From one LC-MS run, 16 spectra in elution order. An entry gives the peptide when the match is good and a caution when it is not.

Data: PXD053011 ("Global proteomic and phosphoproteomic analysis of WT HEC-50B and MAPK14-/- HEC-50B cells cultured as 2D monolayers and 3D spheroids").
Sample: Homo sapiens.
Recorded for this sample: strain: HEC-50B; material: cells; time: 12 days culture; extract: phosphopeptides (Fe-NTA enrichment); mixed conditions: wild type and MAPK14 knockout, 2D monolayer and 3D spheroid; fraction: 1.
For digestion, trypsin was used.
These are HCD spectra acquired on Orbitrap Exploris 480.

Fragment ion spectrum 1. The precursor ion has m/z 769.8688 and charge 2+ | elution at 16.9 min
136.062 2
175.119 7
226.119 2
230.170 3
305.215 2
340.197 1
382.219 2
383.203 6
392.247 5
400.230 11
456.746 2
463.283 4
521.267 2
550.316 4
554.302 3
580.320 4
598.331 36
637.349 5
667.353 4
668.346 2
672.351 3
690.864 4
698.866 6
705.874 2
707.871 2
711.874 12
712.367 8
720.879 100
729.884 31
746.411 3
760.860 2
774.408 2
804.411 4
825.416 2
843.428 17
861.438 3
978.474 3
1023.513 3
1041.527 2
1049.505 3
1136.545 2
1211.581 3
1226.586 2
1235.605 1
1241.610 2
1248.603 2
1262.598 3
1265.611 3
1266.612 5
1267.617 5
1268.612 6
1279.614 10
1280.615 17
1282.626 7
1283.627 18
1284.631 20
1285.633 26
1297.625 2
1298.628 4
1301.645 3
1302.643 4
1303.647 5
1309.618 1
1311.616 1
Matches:
#1 (+304.21)-SASSHS(+79.97)PTPQR: probable, 90%
#2 (+304.21)-SASSHSPT(+79.97)PQR: unlikely, 10%
Localization is not certain.
Matched intensity: 48% | Residues whose order the peaks leave open: P7-T8, P9-Q10
Peak labels for the leading candidate: 175.119 y1, 400.230 y3, 598.331 y5, 392.247 b1, 463.283 b2, 550.316 b3, 637.349 b4, 774.408 b5, 382.219 y3-H2O, 383.203 y3-NH3, 580.320 y5-H2O, 667.353 y6-H3PO4, 804.411 y7-H3PO4, 978.474 y9-H3PO4, 1049.505 y10-H3PO4, 843.428 b6-H3PO4, 1041.527 b8-H3PO4, 521.267 b8-H3PO4 2+, 746.411 a5, 720.879 parent-H3PO4 2+, 760.860 parent-H2O 2+, 226.119 int(PQ), 305.215 tag ion

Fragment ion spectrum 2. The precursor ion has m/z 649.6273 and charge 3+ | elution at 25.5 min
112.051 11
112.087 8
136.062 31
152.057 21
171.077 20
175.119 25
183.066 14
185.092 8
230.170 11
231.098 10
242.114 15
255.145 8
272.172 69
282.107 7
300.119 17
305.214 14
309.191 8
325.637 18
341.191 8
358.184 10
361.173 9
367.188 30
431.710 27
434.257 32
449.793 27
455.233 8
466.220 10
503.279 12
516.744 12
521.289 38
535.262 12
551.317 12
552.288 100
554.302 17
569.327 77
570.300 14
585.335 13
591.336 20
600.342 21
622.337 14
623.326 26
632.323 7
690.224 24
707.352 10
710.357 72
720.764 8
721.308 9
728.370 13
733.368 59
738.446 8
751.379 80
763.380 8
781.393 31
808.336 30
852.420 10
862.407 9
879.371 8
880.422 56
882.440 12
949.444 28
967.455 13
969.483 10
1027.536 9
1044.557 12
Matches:
#1 (+304.21)-ESETESTASAPNS(+79.97)PR: confident, 99%
Matched intensity: 59% | Residues whose order the peaks leave open: E3-T4, P11-S13
Peak labels: 175.119 y1, 272.172 y2, 325.637 y5 2+, 721.308 y6, 808.336 y7, 879.371 y8, 434.257 b1, 521.289 b2, 751.379 b4, 880.422 b5, 967.455 b6, 255.145 y2-NH3, 341.191 y3-H3PO4, 455.233 y4-H3PO4, 552.288 y5-H3PO4, 623.326 y6-H3PO4, 710.357 y7-H3PO4, 781.393 y8-H3PO4, 882.440 y9-H3PO4, 969.483 y10-H3PO4, 503.279 b2-H2O, 632.323 b3-H2O, 733.368 b4-H2O, 862.407 b5-H2O, 949.444 b6-H2O, 622.337 a3, 231.098 int(ET), 112.087 imm R-NH3, 305.214 tag ion

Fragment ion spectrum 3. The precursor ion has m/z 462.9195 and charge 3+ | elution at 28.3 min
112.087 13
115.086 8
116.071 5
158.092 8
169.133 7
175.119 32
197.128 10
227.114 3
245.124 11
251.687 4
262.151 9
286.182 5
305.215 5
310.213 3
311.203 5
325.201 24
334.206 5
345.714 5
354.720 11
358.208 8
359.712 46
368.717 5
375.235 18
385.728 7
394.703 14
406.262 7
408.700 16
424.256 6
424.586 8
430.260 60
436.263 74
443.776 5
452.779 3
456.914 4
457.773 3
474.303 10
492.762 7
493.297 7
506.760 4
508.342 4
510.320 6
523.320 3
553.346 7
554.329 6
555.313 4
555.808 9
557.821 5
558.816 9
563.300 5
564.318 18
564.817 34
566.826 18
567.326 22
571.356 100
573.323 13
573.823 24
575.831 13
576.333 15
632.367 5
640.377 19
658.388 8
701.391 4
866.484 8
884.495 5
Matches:
#1 (+304.21)-TSRS(+79.97)PVLSR: confident, 99%
Matched intensity: 53% | Residues whose order the peaks leave open: none
Peak labels: 175.119 y1, 262.151 y2, 375.235 y3, 474.303 y4, 571.356 y5, 286.182 y5 2+, 406.262 b1, 493.297 b2, 325.201 b3 2+, 408.700 b4 2+, 506.760 b6 2+, 563.300 b7 2+, 158.092 y1-NH3, 245.124 y2-NH3, 358.208 y3-NH3, 553.346 y5-H2O, 554.329 y5-NH3, 640.377 y6-H3PO4, 632.367 b3-NH3, 359.712 b4-H3PO4 2+, 457.773 b6-H3PO4 2+, 430.260 parent-H3PO4 3+, 456.914 parent-H2O 3+, 169.133 int(PV-CO), 197.128 int(PV), 310.213 int(PVL), 112.087 imm R-NH3, 305.215 tag ion

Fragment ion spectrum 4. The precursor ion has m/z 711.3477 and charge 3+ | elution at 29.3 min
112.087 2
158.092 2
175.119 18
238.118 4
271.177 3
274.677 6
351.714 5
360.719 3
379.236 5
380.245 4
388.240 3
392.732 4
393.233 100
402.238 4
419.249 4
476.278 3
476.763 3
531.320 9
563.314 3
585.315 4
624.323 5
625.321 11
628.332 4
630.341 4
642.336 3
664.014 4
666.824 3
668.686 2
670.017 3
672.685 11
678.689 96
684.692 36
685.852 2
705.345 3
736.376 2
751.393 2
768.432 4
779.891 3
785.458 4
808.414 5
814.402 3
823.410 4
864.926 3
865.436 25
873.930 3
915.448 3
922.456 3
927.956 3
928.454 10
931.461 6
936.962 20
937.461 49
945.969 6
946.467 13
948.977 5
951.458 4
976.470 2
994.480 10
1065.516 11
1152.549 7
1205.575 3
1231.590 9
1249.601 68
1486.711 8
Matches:
#1 (+304.21)-SRPGT(+79.97)PSAEGGSTSSTLR: confident, 99%
Matched intensity: 63% | Residues whose order the peaks leave open: S1-R2, P3-G4, S12-T13, S15-L17
Peak labels: 175.119 y1, 476.278 y4, 563.314 y5, 751.393 y7, 808.414 y8, 865.436 y9, 994.480 y10, 1065.516 y11, 1152.549 y12, 1249.601 y13, 274.677 b2 2+, 351.714 b4 2+, 158.092 y1-NH3, 271.177 y2-NH3, 976.470 y10-H2O, 1231.590 y13-H2O, 666.824 y14-H3PO4 2+, 1486.711 y16-H3PO4, 531.320 b2-NH3, 785.458 b5-H3PO4, 393.233 b5-H3PO4 2+, 585.315 b9-H3PO4 2+, 642.336 b11-H3PO4 2+, 685.852 b12-H3PO4 2+, 736.376 b13-H3PO4 2+, 779.891 b14-H3PO4 2+, 823.410 b15-H3PO4 2+, 873.930 b16-H3PO4 2+, 678.689 parent-H3PO4 3+, 705.345 parent-H2O 3+, 112.087 imm R-NH3

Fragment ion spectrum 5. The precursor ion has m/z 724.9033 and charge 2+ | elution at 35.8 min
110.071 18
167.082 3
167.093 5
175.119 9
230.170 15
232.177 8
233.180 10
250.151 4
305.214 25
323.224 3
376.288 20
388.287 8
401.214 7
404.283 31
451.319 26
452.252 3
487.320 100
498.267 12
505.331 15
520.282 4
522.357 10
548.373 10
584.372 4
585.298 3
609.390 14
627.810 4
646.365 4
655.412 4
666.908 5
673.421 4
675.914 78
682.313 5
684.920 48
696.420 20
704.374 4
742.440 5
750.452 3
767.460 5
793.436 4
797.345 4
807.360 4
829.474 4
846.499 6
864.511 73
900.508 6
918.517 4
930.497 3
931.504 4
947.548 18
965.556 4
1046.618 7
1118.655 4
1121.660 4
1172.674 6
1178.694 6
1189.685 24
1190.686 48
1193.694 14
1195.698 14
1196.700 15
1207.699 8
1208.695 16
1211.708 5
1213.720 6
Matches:
#1 (+304.21)-VT(+79.97)PASSAK(+304.21): confident, 99%
Matched intensity: 54% | Residues whose order the peaks leave open: none
Peak labels: 451.319 y1, 522.357 y2, 609.390 y3, 696.420 y4, 767.460 y5, 864.511 y6, 404.283 b1, 585.298 b2, 505.331 y2-NH3, 846.499 y6-H2O, 947.548 y7-H3PO4, 487.320 b2-H3PO4, 584.372 b3-H3PO4, 655.412 b4-H3PO4, 742.440 b5-H3PO4, 829.474 b6-H3PO4, 900.508 b7-H3PO4, 376.288 a1, 675.914 parent-H3PO4 2+, 305.214 tag ion

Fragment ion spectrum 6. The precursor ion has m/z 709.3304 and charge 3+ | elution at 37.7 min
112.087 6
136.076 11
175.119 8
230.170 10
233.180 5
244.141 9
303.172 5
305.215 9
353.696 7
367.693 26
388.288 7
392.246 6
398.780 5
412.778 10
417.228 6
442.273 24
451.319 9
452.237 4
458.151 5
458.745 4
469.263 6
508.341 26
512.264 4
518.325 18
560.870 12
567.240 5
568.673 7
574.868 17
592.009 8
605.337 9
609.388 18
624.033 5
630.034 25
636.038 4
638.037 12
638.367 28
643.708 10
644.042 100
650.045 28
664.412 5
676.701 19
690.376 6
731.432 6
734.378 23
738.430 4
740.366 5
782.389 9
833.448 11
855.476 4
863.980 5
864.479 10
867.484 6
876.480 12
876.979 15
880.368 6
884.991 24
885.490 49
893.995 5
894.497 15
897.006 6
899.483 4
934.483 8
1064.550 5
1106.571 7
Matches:
#1 (+304.21)-HYEVT(+79.97)GSDDETGK(+304.21): possible, 60%
#2 (+304.21)-HYEVTGS(+79.97)DDETGK(+304.21): unlikely, 30%
Localization is not certain.
Peak labels for the leading candidate: 451.319 y1, 508.341 y2, 609.388 y3, 738.430 y4, 442.273 b1, 605.337 b2, 303.172 b2 2+, 734.378 b3, 367.693 b3 2+, 833.448 b4, 417.228 b4 2+, 458.745 b5-H3PO4 2+, 136.076 imm Y, 305.215 tag ion

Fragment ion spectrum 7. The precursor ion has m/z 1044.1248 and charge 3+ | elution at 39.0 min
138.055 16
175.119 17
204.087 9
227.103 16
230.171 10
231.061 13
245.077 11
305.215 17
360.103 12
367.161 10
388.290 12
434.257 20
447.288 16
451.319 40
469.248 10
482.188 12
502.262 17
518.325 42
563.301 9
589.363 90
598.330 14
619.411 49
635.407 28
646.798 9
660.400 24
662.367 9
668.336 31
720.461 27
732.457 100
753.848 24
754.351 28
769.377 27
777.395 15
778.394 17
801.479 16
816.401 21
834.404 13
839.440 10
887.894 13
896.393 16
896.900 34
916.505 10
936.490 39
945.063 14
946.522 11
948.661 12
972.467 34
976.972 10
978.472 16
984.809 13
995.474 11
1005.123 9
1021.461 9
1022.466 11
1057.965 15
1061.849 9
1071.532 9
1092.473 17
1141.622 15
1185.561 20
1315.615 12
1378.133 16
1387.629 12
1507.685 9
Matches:
#1 (+304.21)-EEVDEDRDVDESS(+79.97)PQDS(+79.97)PPSK(+304.21) selected as M+2: probable, 85%
#2 (+304.21)-EEVDEDRDVDES(+79.97)SPQDS(+79.97)PPSK(+304.21) selected as M+2: unlikely, 15%
Localization is not certain.
Matched intensity: 35% | Residues whose order the peaks leave open: E5-D6, R7-D8, V9-D10, E11-S17, P19-S20
Peak labels for the leading candidate: 451.319 y1, 635.407 y3, 732.457 y4, 434.257 b1, 563.301 b2, 662.367 b3, 777.395 b4, 1021.461 b6, 646.798 b8 2+, 753.848 b10 2+, 801.479 y5-H3PO4, 916.505 y6-H3PO4, 1141.622 y8-H3PO4, 896.393 b13-H3PO4 2+, 360.103 int(DED), 305.215 tag ion, 754.351 b10 2+ isotope, 778.394 b4 isotope, 896.900 b13-H3PO4 2+ isotope, 1022.466 b6 isotope

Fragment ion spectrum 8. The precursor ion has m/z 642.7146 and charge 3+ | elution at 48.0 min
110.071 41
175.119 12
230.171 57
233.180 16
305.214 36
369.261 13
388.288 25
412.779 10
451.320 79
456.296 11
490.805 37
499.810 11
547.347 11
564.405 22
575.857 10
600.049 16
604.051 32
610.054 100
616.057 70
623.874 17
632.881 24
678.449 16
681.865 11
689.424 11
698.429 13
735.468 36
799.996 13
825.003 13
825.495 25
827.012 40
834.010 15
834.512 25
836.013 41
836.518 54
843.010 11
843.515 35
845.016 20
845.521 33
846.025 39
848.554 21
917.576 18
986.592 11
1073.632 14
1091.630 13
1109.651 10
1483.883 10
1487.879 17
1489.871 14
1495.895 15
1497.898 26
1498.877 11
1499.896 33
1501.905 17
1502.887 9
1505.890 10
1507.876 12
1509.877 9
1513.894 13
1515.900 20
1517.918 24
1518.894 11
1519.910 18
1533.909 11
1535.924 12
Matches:
#1 (+304.21)-K(+304.21)SSS(+79.97)LGNLK(+304.21): confident, 98%
Matched intensity: 32% | Residues whose order the peaks leave open: none
Peak labels: 451.320 y1, 564.405 y2, 678.449 y3, 735.468 y4, 848.554 y5, 369.261 b1 2+, 412.779 b2 2+, 456.296 b3 2+, 681.865 b7 2+, 917.576 y6-H3PO4, 1091.630 y8-H3PO4, 490.805 b4-H3PO4 2+, 547.347 b5-H3PO4 2+, 575.857 b6-H3PO4 2+, 632.881 b7-H3PO4 2+, 689.424 b8-H3PO4 2+, 610.054 parent-H3PO4 3+, 305.214 tag ion

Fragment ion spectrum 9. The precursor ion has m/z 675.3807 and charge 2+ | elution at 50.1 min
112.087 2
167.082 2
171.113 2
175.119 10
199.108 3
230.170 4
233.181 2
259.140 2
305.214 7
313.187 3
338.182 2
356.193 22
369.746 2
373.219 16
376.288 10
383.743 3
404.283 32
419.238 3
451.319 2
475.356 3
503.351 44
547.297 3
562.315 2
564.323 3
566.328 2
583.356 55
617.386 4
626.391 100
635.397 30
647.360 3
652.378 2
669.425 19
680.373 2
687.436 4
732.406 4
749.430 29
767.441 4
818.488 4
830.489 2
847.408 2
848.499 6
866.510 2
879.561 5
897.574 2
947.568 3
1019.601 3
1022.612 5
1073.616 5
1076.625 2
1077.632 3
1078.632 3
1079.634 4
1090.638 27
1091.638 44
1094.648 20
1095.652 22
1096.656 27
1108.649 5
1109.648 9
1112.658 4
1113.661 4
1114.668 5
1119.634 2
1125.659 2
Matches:
#1 (+304.21)-VVPS(+79.97)PLPTR: confident, 99%
Matched intensity: 56% | Residues whose order the peaks leave open: P3-S4, P5-L6, P7-T8
Peak labels: 175.119 y1, 373.219 y3, 583.356 y5, 847.408 y7, 404.283 b1, 503.351 b2, 259.140 y2-NH3, 356.193 y3-NH3, 566.328 y5-NH3, 652.378 y6-H3PO4, 749.430 y7-H3PO4, 848.499 y8-H3PO4, 669.425 b4-H3PO4, 879.561 b6-H3PO4, 376.288 a1, 475.356 a2, 626.391 parent-H3PO4 2+, 171.113 int(PT-CO), 199.108 int(PT), 112.087 imm R-NH3, 305.214 tag ion

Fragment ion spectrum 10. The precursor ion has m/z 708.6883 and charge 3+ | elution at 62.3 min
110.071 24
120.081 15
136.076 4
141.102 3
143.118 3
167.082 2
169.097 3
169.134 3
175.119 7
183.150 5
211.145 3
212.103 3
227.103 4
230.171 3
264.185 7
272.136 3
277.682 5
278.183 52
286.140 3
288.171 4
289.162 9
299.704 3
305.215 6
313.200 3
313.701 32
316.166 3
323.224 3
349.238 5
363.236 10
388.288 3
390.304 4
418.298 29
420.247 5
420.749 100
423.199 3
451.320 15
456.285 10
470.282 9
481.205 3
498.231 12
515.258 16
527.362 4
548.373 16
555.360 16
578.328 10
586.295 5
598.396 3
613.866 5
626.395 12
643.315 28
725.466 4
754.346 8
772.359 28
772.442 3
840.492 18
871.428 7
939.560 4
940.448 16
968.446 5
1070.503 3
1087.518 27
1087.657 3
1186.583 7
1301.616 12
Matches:
#1 (+304.21)-LHAVDVFS(+79.97)VEGAPENR: confident, 99%
Matched intensity: 81% | Residues whose order the peaks leave open: F7-S8, P13-E14
Peak labels: 175.119 y1, 289.162 y2, 515.258 y4, 586.295 y5, 643.315 y6, 772.359 y7, 871.428 y8, 418.298 b1, 555.360 b2, 278.183 b2 2+, 626.395 b3, 313.701 b3 2+, 725.466 b4, 363.236 b4 2+, 840.492 b5, 420.749 b5 2+, 939.560 b6, 470.282 b6 2+, 272.136 y2-NH3, 498.231 y4-NH3, 754.346 y7-H2O, 940.448 y9-H3PO4, 1087.518 y10-H3PO4, 1186.583 y11-H3PO4, 1301.616 y12-H3PO4, 578.328 b8-H3PO4 2+, 390.304 a1, 527.362 a2, 598.396 a3, 141.102 int(AP-CO), 169.097 int(AP), 227.103 int(PE), 286.140 int(AVD), 423.199 int(HAVD), 110.071 imm H, 120.081 imm F, 305.215 tag ion

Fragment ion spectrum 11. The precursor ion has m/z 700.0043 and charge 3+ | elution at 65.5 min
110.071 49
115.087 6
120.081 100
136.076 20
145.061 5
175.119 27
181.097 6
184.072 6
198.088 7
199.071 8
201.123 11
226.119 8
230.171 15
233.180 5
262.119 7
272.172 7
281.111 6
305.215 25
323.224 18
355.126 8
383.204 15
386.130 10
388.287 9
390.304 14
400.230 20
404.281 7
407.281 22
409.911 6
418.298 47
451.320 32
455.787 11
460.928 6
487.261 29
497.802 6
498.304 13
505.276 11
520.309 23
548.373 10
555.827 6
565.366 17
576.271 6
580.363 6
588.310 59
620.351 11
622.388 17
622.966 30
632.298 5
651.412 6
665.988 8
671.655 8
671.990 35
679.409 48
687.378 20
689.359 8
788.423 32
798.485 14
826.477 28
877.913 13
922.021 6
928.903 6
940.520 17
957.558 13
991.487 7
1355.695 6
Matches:
#1 (+304.21)-LFGGFNS(+79.97)SDTVTSPQR selected as M+1: likely, 65%
#2 (+304.21)-LFGGFNSS(+79.97)DTVTSPQR selected as M+1: unlikely, 30%
Localization is not certain.
Peak labels for the leading candidate: 175.119 y1, 400.230 y3, 487.261 y4, 588.310 y5, 687.378 y6, 788.423 y7, 418.298 b1, 565.366 b2, 622.388 b3, 679.409 b4, 826.477 b5, 940.520 b6, 383.204 y3-NH3, 390.304 a1, 651.412 a4, 798.485 a5, 201.123 int(TV), 226.119 int(PQ), 262.119 int(FN), 120.081 imm F, 305.215 tag ion

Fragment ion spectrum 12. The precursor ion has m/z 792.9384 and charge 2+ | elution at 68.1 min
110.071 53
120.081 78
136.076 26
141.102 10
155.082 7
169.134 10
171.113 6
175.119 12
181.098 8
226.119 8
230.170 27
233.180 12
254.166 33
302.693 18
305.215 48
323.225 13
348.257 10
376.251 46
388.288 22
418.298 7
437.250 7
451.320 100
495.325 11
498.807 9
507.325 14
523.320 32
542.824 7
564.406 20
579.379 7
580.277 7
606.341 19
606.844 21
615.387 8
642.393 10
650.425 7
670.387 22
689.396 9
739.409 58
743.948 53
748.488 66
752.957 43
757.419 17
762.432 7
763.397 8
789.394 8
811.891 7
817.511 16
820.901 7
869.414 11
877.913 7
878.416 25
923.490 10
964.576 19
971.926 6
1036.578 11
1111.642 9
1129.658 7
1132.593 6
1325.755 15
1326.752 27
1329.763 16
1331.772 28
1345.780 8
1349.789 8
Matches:
#1 (+304.21)-AFFS(+79.97)PSLK(+304.21): probable, 95%
#2 (+304.21)-AFFSPS(+79.97)LK(+304.21): unlikely, 5%
Localization is not certain.
Matched intensity: 49% | Residues whose order the peaks leave open: P5-S6
Peak labels for the leading candidate: 451.320 y1, 564.406 y2, 748.488 y4, 376.251 b1, 523.320 b2, 670.387 b3, 817.511 y5-H3PO4, 964.576 y6-H3PO4, 1111.642 y7-H3PO4, 739.409 b4-H3PO4, 923.490 b6-H3PO4, 1036.578 b7-H3PO4, 348.257 a1, 495.325 a2, 642.393 a3, 743.948 parent-H3PO4 2+, 120.081 imm F, 305.215 tag ion

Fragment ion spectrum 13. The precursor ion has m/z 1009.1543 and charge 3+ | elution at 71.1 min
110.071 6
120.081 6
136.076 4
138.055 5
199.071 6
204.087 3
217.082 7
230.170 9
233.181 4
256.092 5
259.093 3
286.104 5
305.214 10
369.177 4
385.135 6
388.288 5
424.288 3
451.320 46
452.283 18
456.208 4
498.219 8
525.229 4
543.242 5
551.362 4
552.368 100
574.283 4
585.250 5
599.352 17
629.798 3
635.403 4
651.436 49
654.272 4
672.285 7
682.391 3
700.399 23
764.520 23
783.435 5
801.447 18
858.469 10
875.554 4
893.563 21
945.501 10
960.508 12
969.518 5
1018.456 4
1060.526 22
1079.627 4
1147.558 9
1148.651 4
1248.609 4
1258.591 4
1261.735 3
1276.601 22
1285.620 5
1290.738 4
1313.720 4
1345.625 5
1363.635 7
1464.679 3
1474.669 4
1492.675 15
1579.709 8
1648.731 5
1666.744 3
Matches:
#1 (+304.21)-FFTTGSDSESESSLS(+79.97)GEELVTK(+304.21): probable, 95%
Matched intensity: 78% | Residues whose order the peaks leave open: L14-S15, G16-E17
Peak labels: 451.320 y1, 552.368 y2, 651.436 y3, 764.520 y4, 893.563 y5, 1079.627 y7, 452.283 b1, 599.352 b2, 700.399 b3, 801.447 b4, 858.469 b5, 945.501 b6, 1060.526 b7, 1147.558 b8, 1276.601 b9, 1363.635 b10, 1492.675 b11, 1579.709 b12, 1666.744 b13, 875.554 y5-H2O, 1148.651 y8-H3PO4, 1261.735 y9-H3PO4, 682.391 b3-H2O, 783.435 b4-H2O, 1258.591 b9-H2O, 1345.625 b10-H2O, 1474.669 b11-H2O, 1648.731 b13-H2O, 424.288 a1, 1248.609 a9, 1464.679 a11, 199.071 int(SE-H2O), 217.082 int(SE), 259.093 int(EE), 120.081 imm F, 305.214 tag ion

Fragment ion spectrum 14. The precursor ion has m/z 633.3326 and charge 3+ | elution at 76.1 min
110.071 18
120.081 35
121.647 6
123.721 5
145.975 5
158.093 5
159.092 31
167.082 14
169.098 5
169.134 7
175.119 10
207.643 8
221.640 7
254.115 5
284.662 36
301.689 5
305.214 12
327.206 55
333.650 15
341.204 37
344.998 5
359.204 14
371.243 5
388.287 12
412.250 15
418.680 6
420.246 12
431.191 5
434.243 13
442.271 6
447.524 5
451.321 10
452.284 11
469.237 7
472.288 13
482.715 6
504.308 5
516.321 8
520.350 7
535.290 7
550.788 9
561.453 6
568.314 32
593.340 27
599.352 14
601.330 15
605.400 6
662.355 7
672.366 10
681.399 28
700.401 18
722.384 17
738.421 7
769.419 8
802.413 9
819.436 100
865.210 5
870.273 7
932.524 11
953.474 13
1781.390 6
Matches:
#1 (+304.21)-HGS(+79.97)LWLPEGFTLR selected as M+1: confident, 99%
Matched intensity: 54% | Residues whose order the peaks leave open: G2-S3, L4-W5, G9-L12
Peak labels: 175.119 y1, 593.340 y5, 722.384 y6, 819.436 y7, 932.524 y8, 442.271 b1, 221.640 b1 2+, 333.650 b3 2+, 158.093 y1-NH3, 371.243 y3-H2O, 802.413 y7-NH3, 568.314 b3-H3PO4, 284.662 b3-H3PO4 2+, 681.399 b4-H3PO4, 341.204 b4-H3PO4 2+, 434.243 b5-H3PO4 2+, 431.191 int(PEGF), 110.071 imm H, 120.081 imm F, 159.092 imm W, 305.214 tag ion

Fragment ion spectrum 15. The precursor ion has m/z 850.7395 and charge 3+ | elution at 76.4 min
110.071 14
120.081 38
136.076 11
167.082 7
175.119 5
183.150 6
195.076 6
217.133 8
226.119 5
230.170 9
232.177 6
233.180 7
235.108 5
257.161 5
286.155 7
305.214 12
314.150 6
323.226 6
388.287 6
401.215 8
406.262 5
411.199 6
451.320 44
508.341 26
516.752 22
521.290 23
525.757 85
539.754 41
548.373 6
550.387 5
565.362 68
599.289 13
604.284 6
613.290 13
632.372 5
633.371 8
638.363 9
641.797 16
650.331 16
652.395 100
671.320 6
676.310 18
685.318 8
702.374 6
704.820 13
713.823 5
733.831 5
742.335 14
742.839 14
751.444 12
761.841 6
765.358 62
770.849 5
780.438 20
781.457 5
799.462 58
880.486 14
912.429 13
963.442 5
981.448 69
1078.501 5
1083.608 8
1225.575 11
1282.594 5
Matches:
#1 (+304.21)-TDEDFS(+79.97)PFGSGGGLFSGGK(+304.21): confident, 99%
Matched intensity: 53% | Residues whose order the peaks leave open: S6-S10, G11-L14
Peak labels: 451.320 y1, 508.341 y2, 565.362 y3, 652.395 y4, 799.462 y5, 1083.608 y9, 406.262 b1, 521.290 b2, 650.331 b3, 765.358 b4, 912.429 b5, 781.457 y5-H2O, 981.448 b6-H3PO4, 1078.501 b7-H3PO4, 1225.575 b8-H3PO4, 1282.594 b9-H3PO4, 235.108 int(FS), 120.081 imm F, 305.214 tag ion

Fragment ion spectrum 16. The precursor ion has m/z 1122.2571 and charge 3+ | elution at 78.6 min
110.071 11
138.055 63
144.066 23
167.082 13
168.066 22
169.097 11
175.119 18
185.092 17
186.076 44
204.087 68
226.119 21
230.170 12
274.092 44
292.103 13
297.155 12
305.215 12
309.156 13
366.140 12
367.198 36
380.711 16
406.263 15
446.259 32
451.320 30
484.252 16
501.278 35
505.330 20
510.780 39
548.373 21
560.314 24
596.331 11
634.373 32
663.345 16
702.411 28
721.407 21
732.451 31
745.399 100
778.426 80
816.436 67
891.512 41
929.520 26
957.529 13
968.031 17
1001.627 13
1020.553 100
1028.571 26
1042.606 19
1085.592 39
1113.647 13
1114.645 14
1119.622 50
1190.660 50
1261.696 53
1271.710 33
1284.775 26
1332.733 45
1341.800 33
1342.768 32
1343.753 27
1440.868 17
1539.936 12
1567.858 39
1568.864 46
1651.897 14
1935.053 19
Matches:
#1 (+304.21)-TVESGLEVAAAPSVT(+79.97)PQAGTALLAPFPTQR selected as M+1: likely, 65%
#2 (+304.21)-TVESGLEVAAAPS(+79.97)VTPQAGTALLAPFPTQR selected as M+1: unlikely, 30%
Localization is not certain.
Peak labels for the leading candidate: 175.119 y1, 501.278 y4, 745.399 y6, 816.436 y7, 929.520 y8, 1042.606 y9, 1113.647 y10, 1271.710 y12, 1567.858 y15, 406.263 b1, 505.330 b2, 634.373 b3, 721.407 b4, 778.426 b5, 891.512 b6, 1020.553 b7, 1119.622 b8, 1190.660 b9, 1261.696 b10, 1332.733 b11, 484.252 y4-NH3, 167.082 int(PS-H2O), 169.097 int(AP), 185.092 int(PS), 226.119 int(PQ), 297.155 int(PQA), 305.215 tag ion, 1114.645 y10 isotope, 1568.864 y15 isotope